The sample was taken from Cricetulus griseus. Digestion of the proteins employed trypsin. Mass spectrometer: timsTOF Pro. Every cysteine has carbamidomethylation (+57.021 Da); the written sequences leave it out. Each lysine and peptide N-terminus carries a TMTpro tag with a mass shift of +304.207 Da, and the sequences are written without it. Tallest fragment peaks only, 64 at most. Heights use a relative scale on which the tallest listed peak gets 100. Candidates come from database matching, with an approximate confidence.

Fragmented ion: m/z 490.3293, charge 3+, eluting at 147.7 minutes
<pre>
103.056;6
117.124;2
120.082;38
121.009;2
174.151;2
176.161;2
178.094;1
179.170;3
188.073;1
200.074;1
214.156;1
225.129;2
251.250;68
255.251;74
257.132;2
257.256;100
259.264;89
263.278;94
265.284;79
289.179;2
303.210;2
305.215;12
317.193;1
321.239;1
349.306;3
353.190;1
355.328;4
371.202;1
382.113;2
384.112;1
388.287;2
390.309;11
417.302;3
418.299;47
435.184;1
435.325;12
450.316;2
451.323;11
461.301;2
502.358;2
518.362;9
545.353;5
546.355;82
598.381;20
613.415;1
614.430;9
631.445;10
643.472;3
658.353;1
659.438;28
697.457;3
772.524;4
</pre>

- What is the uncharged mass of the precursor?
  Result 1467.966 Da; calc: (m/z − 1.00728) × 3.

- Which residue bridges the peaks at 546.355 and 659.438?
  Gap of 113.083 observed, consistent with residue mass 113.084 for leucine or isoleucine (L/I).

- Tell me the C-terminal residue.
  The residue is lysine (K).

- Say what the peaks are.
    451.323 y1
  598.381 y2
  697.457 y3
  418.299 b1
  546.355 b2
  659.438 b3
  772.524 b4
  390.309 a1
  518.362 a2
  631.445 a3
  120.082 imm F
  305.215 tag ion

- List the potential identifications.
    IQLLVFK, 95%

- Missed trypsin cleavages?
  The peptide contains none.

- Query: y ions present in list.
  y1, y2 and y3.

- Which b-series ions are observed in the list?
  b1, b2, b3 and b4.

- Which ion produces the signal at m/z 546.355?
  The peak at m/z 546.355 is b2: the first 2 residues (IQ), charge 1+.